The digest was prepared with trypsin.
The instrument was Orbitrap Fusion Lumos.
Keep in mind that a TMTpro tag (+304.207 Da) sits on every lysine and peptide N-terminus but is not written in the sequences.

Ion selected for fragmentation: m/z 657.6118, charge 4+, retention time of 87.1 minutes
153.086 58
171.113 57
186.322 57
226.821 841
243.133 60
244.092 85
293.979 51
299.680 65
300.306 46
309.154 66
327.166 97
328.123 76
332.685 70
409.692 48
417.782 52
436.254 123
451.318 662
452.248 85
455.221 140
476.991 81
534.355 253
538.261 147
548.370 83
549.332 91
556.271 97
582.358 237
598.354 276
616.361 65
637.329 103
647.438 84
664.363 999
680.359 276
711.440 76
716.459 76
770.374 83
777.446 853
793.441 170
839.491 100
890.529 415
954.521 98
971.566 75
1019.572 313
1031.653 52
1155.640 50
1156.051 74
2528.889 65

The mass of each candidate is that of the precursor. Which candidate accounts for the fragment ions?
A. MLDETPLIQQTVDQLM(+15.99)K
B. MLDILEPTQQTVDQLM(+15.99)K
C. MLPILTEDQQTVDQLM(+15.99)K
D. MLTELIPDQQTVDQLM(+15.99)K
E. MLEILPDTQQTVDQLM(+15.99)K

Which one? B, MLDILEPTQQTVDQLM(+15.99)K.

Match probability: 99%
Assigned peaks: 243.133 -> internal LE, 244.092 -> internal DQ, 299.680 -> y2(2+), 309.154 -> internal PTQ-H2O, 327.166 -> internal PTQ, 436.254 -> b1, 451.318 -> y1, 455.221 -> internal PTQQ, 534.355 -> y2-CH4SO, 549.332 -> b2, 556.271 -> internal PTQQT, 598.354 -> y2, 647.438 -> y3-CH4SO, 664.363 -> b3, 711.440 -> y3, 777.446 -> b4, 839.491 -> y4, 890.529 -> b5, 954.521 -> y5, 1019.572 -> b6